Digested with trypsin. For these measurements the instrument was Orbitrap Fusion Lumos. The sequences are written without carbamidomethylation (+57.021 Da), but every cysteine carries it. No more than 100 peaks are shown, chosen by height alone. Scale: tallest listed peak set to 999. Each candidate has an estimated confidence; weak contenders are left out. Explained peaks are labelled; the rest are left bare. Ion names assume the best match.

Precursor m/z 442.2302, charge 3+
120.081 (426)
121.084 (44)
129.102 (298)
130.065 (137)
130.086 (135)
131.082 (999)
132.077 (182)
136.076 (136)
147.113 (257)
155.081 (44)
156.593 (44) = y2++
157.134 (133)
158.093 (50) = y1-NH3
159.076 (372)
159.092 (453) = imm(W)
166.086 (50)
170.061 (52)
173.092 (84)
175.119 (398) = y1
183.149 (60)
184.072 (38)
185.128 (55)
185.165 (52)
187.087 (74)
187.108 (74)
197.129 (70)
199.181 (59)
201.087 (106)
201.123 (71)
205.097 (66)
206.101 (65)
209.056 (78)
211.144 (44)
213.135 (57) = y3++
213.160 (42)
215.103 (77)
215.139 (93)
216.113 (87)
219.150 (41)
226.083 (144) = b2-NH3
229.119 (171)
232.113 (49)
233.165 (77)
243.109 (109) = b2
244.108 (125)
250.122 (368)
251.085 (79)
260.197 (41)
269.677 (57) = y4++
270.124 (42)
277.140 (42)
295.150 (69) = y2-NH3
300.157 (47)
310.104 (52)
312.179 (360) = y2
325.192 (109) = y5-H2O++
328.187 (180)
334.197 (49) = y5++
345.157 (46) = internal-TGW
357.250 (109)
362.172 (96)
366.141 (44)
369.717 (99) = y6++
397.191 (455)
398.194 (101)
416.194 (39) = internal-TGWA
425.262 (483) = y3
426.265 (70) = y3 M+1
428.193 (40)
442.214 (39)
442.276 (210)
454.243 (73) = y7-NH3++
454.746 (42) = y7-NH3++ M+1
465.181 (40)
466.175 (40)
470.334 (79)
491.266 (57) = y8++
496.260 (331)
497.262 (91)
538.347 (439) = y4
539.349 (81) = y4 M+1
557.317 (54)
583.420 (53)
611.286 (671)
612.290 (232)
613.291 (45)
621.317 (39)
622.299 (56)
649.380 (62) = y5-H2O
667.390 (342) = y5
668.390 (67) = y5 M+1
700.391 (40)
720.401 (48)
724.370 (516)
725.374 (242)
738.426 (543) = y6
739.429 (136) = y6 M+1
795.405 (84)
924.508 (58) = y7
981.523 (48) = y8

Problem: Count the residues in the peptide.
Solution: Peptide length = 11 residues.

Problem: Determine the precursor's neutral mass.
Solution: 1323.669 Da [(m/z − 1.00728) × 3].

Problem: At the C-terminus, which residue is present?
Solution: Arginine (R).

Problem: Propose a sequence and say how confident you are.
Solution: NQTGWAELLHR
Est. probability: 0.99

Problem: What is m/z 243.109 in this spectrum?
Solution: m/z 243.109 is due to b2, that is, the first 2 residues (NQ), charge 1+.